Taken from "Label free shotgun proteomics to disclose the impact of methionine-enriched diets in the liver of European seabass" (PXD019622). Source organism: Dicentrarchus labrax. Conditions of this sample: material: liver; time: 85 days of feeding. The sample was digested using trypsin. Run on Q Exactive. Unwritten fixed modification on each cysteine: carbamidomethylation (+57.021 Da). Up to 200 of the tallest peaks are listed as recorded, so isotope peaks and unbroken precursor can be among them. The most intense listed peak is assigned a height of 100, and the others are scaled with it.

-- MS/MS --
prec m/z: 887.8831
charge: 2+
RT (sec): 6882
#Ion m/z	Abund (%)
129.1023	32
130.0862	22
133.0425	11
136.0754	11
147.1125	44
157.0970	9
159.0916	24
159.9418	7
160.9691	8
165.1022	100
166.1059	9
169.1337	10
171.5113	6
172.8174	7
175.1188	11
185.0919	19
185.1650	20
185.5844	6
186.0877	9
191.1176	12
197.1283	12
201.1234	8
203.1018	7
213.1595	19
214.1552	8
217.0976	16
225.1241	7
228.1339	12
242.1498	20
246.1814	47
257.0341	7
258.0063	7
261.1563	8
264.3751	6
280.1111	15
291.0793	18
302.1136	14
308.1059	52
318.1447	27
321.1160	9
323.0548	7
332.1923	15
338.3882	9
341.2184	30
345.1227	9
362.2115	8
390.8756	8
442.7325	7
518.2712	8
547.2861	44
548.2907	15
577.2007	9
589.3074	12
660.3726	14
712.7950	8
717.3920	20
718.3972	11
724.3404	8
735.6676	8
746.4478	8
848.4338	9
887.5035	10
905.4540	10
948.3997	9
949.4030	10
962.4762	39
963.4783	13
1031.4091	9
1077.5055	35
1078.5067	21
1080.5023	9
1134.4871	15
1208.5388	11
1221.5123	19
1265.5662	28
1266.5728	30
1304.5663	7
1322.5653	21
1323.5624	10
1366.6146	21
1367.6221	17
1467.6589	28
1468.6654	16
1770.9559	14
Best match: FCTTGMDGGMGIWDVK
Probability correct: 99%
Modifications: only the fixed ones; Residues whose order the peaks leave open: F1-C2, W13-D14
Ion assignments:
- 147.1125: y1
- 246.1814: y2
- 547.2861: y4
- 660.3726: y5
- 717.3920: y6
- 848.4338: y7
- 905.4540: y8
- 962.4762: y9
- 1077.5055: y10
- 1208.5388: y11
- 1265.5662: y12
- 1366.6146: y13
- 1467.6589: y14
- 308.1059: b2
- 129.1023: y1-H2O
- 130.0862: y1-NH3
- 280.1111: a2
- 133.0425: imm C(cam)
- 159.0916: imm W
- 548.2907: y4 M+1
- 718.3972: y6 M+1
- 963.4783: y9 M+1
- 1078.5067: y10 M+1
- 1266.5728: y12 M+1
- 1367.6221: y13 M+1
- 1468.6654: y14 M+1